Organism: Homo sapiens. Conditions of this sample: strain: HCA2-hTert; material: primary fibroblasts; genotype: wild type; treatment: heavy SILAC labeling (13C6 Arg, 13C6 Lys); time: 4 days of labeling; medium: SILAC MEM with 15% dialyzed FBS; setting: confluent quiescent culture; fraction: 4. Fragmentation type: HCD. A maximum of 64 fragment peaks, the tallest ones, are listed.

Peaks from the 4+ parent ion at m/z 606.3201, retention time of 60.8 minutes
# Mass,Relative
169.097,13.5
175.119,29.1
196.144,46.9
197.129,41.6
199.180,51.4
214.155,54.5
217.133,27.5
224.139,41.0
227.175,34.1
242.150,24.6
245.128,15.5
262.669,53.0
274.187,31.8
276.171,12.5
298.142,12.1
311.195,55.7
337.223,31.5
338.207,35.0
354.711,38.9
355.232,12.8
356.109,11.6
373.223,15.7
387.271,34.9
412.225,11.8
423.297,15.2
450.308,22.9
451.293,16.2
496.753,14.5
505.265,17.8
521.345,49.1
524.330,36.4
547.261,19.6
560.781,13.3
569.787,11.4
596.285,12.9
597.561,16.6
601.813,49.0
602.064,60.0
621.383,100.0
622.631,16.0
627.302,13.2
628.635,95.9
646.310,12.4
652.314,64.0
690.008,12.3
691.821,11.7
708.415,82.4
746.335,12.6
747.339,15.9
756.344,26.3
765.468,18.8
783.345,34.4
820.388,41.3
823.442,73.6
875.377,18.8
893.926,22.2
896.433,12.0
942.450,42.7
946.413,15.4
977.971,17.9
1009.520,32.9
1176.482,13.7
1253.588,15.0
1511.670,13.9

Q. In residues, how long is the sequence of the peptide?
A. It contains 20 residues.

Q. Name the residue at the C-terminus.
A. R, that is, arginine.

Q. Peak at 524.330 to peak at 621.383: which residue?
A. Gap: 97.053 | Match: proline (P) | Residue mass: 97.053

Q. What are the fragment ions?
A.
  169.097 internal AP
  175.119 y1
  199.180 internal LL-CO
  214.155 a2
  217.133 internal PF-CO
  224.139 b2-H2O
  227.175 internal LL
  242.150 b2
  245.128 internal PF
  262.669 y4++
  274.187 y2
  276.171 internal FK
  311.195 y5++
  337.223 b3-H2O
  338.207 b3-NH3
  354.711 y6++
  355.232 b3
  373.223 internal PFK
  387.271 y3
  412.225 y7++
  450.308 b4-H2O
  451.293 b4-NH3
  496.753 y8-NH3++
  505.265 y8++
  521.345 b5-H2O
  524.330 y4
  547.261 y13+++
  560.781 y9-H2O++
  569.787 y9++
  596.285 y14+++
  601.813 prec-H2O++++
  602.064 prec-NH3++++
  621.383 y5
  627.302 y10++
  628.635 y15+++
  652.314 y16+++
  690.008 y17+++
  691.821 y11++
  708.415 y6
  746.335 internal PFKEED
  747.339 y12-H2O++
  756.344 y12++
  765.468 b7-H2O
  820.388 y13++
  823.442 y7
  893.926 y14++
  942.450 y15++
  977.971 y16++
  1009.520 y8
  1253.588 y10
  1511.670 y12

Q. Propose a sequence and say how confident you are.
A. QLLIAPFKEEDEWDSPHIVR, almost certain

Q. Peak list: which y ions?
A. y1, y2, y3, y4, y5, y6, y7, y8, y9, y10, y11, y12, y13, y14, y15, y16 and y17.

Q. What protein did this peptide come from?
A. Prolyl 4-hydroxylase subunit alpha-2 (P4HA2, O15460), residues 321 to 340.